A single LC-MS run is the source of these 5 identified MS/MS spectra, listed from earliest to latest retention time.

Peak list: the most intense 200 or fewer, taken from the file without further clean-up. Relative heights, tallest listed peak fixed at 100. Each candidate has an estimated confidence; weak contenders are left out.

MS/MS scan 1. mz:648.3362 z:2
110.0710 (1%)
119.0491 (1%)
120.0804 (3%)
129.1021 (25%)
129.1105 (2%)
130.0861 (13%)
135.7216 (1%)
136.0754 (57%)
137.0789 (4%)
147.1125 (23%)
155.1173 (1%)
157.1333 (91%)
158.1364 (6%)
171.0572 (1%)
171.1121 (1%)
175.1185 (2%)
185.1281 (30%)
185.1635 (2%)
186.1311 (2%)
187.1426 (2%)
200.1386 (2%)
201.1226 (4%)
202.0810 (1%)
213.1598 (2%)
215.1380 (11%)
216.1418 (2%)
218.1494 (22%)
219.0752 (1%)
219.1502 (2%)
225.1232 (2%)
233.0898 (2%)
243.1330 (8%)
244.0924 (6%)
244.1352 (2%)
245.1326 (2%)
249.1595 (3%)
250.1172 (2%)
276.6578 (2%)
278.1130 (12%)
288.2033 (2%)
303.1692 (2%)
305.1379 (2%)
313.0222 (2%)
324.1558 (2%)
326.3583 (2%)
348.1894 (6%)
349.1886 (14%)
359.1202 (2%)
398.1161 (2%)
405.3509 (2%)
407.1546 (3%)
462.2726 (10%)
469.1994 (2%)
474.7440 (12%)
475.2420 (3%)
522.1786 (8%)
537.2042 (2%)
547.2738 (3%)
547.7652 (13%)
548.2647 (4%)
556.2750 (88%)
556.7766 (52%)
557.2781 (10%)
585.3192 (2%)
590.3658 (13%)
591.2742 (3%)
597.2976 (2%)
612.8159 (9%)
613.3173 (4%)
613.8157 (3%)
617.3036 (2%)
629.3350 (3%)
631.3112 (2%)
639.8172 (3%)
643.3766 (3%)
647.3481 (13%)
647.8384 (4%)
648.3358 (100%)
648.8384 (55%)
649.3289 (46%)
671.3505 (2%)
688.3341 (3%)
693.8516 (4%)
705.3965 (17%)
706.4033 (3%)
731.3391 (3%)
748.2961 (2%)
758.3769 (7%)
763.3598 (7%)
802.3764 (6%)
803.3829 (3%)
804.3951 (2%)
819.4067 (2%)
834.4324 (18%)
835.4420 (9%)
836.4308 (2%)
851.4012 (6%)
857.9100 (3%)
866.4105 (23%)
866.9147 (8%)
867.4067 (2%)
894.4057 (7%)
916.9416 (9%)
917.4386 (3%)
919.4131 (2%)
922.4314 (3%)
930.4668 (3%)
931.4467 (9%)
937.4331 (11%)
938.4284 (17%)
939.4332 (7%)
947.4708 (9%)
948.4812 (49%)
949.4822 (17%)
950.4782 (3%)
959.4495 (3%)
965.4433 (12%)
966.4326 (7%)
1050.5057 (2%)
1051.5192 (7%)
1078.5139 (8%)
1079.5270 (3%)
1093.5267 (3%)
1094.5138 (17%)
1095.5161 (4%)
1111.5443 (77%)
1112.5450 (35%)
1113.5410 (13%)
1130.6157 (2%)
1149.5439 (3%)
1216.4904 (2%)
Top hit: AIYNEDKLMAK
Est. probability: 0.99
Peak annotations:
129.1021 y(1)-H2O
130.0861 y(1)-NH3
136.0754 immonium Y
137.0789 immonium Y isotope
147.1125 y(1)
157.1333 a(2)
158.1364 a(2) isotope
185.1281 b(2)
186.1311 b(2) isotope
200.1386 y(2)-H2O
201.1226 y(2)-NH3
218.1494 y(2)
219.1502 y(2) isotope
244.0924 int NE
245.1326 int LM
250.1172 int YN-CO
278.1130 int YN
348.1894 b(3)
349.1886 y(3)
359.1202 int NED
407.1546 int YNE
462.2726 y(4)
474.7440 y(8) 2+
475.2420 y(8) 2+ isotope
522.1786 int YNED
547.2738 y(9)-H2O 2+
547.7652 y(9)-NH3 2+
548.2647 y(9)-NH3 2+ isotope
556.2750 y(9) 2+
556.7766 y(9) 2+ isotope
557.2781 y(9) 2+ 2nd isotope
590.3658 y(5)
591.2742 b(5)
612.8159 y(10) 2+
613.3173 y(10) 2+ isotope
613.8157 y(10) 2+ 2nd isotope
639.8172 precursor-NH3 2+
648.3358 precursor 2+
648.8384 precursor 2+ isotope
705.3965 y(6)
706.4033 y(6) isotope
834.4324 y(7)
835.4420 y(7) isotope
930.4668 b(8)-NH3
931.4467 y(8)-NH3
947.4708 b(8)
948.4812 y(8)
949.4822 y(8) isotope
950.4782 y(8) 2nd isotope
1078.5139 b(9)
1093.5267 y(9)-H2O
1094.5138 y(9)-NH3
1095.5161 y(9)-NH3 isotope
1111.5443 y(9)
1112.5450 y(9) isotope
1113.5410 y(9) 2nd isotope
1149.5439 b(10)

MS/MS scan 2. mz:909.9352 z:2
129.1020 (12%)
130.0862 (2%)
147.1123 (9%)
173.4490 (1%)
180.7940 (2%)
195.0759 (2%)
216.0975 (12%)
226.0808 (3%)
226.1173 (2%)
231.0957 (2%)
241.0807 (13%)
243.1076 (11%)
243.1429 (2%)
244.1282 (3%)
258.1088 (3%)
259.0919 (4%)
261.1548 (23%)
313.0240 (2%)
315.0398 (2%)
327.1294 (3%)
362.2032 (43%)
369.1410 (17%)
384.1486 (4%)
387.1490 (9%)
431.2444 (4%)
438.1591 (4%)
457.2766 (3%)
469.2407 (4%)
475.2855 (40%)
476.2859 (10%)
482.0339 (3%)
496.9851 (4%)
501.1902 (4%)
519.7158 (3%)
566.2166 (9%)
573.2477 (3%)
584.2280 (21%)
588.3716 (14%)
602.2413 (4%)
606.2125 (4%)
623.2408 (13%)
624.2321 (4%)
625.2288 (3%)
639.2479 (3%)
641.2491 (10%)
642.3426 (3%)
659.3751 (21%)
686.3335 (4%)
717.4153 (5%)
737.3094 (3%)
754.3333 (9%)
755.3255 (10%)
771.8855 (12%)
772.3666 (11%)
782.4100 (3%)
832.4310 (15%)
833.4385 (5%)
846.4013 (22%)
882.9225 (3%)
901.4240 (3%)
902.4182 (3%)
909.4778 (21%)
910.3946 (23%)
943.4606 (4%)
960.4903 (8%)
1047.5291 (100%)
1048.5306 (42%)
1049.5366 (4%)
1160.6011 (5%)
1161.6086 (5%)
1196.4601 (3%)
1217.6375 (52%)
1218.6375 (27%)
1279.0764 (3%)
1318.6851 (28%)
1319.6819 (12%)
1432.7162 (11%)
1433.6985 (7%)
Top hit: EEQNTGISQDEILTNK
Est. probability: 0.99
Peak annotations:
129.1020 y(1)-H2O
130.0862 y(1)-NH3
147.1123 y(1)
216.0975 int NT
231.0957 a(2)
241.0807 b(2)-H2O
243.1076 int QN
243.1429 y(2)-H2O
244.1282 y(2)-NH3
258.1088 int EQ
259.0919 b(2)
261.1548 y(2)
362.2032 y(3)
369.1410 b(3)-H2O
387.1490 b(3)
457.2766 y(4)-H2O
475.2855 y(4)
476.2859 y(4) isotope
501.1902 b(4)
584.2280 b(5)-H2O
588.3716 y(5)
602.2413 b(5)
641.2491 b(6)-H2O
717.4153 y(6)
754.3333 b(7)-H2O
755.3255 b(7)-NH3
771.8855 y(14)-H2O 2+
772.3666 y(14)-NH3 2+
832.4310 y(7)
833.4385 y(7) isotope
901.4240 precursor-NH3 2+
943.4606 y(8)-NH3
960.4903 y(8)
1047.5291 y(9)
1048.5306 y(9) isotope
1049.5366 y(9) 2nd isotope
1160.6011 y(10)
1161.6086 y(10) isotope
1217.6375 y(11)
1218.6375 y(11) isotope
1318.6851 y(12)
1319.6819 y(12) isotope
1432.7162 y(13)

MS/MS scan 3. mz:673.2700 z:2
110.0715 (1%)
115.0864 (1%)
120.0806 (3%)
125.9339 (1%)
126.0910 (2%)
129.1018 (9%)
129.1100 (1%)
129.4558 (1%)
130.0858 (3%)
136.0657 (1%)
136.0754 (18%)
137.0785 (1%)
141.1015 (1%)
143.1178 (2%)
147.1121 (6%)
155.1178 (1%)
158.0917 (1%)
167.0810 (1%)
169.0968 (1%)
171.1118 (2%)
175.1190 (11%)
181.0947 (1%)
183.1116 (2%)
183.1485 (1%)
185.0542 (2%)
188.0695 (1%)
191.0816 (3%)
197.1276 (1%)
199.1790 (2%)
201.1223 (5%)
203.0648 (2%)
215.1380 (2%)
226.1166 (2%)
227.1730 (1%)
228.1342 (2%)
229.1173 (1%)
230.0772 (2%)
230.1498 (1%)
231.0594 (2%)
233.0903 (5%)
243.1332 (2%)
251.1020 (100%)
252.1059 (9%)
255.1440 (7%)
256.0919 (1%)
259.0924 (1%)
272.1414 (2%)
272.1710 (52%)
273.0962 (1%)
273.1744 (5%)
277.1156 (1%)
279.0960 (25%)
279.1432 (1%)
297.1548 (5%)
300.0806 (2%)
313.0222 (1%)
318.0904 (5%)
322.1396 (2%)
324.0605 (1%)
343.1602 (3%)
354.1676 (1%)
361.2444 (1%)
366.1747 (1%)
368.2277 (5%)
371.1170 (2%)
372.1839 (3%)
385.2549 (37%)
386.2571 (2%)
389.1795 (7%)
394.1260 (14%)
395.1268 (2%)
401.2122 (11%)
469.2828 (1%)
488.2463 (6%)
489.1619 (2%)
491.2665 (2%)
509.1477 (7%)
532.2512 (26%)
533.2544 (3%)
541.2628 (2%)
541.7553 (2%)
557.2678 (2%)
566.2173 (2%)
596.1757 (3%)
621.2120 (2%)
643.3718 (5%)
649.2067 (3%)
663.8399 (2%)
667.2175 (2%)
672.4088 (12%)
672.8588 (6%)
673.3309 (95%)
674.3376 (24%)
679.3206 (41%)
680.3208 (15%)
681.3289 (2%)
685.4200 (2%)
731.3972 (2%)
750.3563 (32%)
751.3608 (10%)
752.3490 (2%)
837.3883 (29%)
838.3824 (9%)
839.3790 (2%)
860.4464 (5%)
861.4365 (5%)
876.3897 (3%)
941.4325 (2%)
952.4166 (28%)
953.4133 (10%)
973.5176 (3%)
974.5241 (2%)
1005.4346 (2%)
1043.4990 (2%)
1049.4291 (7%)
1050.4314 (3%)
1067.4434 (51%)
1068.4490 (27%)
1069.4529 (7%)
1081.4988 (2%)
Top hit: DYDDSAFMEPR
Est. probability: 0.99
Peak annotations:
120.0806 immonium F
136.0754 immonium Y
137.0785 immonium Y isotope
158.0917 y(1)-NH3
175.1190 y(1)
185.0542 int DS-H2O
203.0648 int DS
231.0594 int DD
251.1020 a(2)
252.1059 a(2) isotope
255.1440 y(2)-NH3
272.1710 y(2)
273.1744 y(2) isotope
279.0960 b(2)
300.0806 int DDS-H2O
318.0904 int DDS
394.1260 b(3)
395.1268 b(3) isotope
401.2122 y(3)
509.1477 b(4)
532.2512 y(4)
533.2544 y(4) isotope
596.1757 b(5)
649.2067 b(6)-H2O
667.2175 b(6)
679.3206 y(5)
680.3208 y(5) isotope
681.3289 y(5) 2nd isotope
750.3563 y(6)
751.3608 y(6) isotope
837.3883 y(7)
952.4166 y(8)
953.4133 y(8) isotope
1049.4291 y(9)-H2O
1050.4314 y(9)-H2O isotope
1067.4434 y(9)
1068.4490 y(9) isotope
1069.4529 y(9) 2nd isotope

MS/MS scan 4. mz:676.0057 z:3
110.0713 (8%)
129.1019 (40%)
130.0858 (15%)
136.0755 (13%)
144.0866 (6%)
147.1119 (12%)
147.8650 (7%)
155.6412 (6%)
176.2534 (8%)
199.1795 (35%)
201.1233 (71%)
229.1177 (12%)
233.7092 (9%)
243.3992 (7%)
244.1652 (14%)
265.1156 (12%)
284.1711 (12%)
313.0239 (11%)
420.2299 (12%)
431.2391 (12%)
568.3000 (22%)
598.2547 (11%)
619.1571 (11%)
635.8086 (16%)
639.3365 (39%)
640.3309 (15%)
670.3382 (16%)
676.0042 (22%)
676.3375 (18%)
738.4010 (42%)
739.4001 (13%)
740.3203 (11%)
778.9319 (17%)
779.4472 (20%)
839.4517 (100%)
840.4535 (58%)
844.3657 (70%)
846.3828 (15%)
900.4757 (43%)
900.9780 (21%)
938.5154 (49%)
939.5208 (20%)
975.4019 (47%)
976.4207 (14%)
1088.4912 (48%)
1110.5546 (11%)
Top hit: DIDKENEMLVTVAHFHK
Est. probability: 0.99
Peak annotations:
110.0713 immonium H
129.1019 y(1)-H2O
130.0858 y(1)-NH3
147.1119 y(1)
201.1233 a(2)
229.1177 b(2)
284.1711 y(2)
420.2299 y(7) 2+
431.2391 y(3)
568.3000 y(4)
635.8086 b(11)-H2O 2+
639.3365 y(5)
670.3382 precursor-NH3 3+
676.0042 precursor 3+
676.3375 precursor 3+ isotope
738.4010 y(6)
739.4001 y(6) isotope
839.4517 y(7)
840.4535 y(7) isotope
844.3657 b(7)
938.5154 y(8)
939.5208 y(8) isotope
975.4019 b(8)
1088.4912 b(9)

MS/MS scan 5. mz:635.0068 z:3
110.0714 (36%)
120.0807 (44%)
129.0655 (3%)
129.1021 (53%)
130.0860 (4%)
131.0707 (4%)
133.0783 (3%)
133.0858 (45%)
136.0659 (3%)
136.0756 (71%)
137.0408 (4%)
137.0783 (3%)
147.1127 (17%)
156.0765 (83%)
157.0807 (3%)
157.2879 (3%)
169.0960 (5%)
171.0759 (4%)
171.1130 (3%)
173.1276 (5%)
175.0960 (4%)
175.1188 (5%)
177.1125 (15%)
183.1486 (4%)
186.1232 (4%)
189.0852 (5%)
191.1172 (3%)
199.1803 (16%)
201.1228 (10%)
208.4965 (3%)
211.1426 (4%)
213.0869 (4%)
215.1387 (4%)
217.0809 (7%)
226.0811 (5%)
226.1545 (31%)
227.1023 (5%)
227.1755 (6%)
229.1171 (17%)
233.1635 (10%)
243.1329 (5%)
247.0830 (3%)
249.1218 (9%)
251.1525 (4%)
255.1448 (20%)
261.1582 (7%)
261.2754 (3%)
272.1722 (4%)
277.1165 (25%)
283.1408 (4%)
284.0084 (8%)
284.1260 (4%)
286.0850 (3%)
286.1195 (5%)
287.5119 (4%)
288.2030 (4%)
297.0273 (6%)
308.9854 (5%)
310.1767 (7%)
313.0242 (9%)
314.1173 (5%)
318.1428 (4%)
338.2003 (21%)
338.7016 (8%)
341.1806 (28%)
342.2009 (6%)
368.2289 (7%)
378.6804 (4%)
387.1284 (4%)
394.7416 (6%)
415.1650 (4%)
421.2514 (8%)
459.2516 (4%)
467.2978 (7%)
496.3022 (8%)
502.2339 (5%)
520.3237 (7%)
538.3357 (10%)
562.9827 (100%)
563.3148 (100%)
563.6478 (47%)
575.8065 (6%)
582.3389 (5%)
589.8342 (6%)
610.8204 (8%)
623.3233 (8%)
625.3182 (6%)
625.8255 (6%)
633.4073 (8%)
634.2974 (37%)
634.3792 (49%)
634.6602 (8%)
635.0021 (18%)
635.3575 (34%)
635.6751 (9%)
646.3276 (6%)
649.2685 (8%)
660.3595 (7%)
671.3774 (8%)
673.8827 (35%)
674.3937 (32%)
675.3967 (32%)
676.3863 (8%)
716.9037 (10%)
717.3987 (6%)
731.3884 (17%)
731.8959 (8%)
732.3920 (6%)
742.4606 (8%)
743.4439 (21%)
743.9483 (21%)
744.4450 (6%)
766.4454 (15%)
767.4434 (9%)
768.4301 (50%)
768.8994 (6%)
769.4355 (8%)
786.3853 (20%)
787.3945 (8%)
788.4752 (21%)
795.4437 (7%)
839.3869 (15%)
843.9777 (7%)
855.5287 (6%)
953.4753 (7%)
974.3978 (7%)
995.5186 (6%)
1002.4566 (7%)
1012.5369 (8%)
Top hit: TDPKDPANYILHAVLVH
Est. probability: 0.99
Peak annotations:
110.0714 immonium H
136.0756 immonium Y
137.0783 immonium Y isotope
156.0765 y(1)
157.0807 y(1) isotope
189.0852 a(2)
217.0809 b(2)
255.1448 y(2)
283.1408 int PAN
284.1260 int DPA
338.2003 y(6) 2+
338.7016 y(6) 2+ isotope
341.1806 int DPK
368.2289 y(3)
394.7416 y(7) 2+
467.2978 y(4)
538.3357 y(5)
562.9827 y(15) 3+
563.3148 y(15) 3+ isotope
563.6478 y(15) 3+ 2nd isotope
589.8342 y(10) 2+
635.0021 precursor 3+
673.8827 y(12) 2+
731.3884 y(13) 2+
731.8959 y(13) 2+ isotope
732.3920 y(13) 2+ 2nd isotope
788.4752 y(7)
795.4437 y(14) 2+
839.3869 b(8)
843.9777 y(15) 2+
1002.4566 b(9)

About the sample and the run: Derived from Homo sapiens. Tandem mass spectra were obtained by HCD.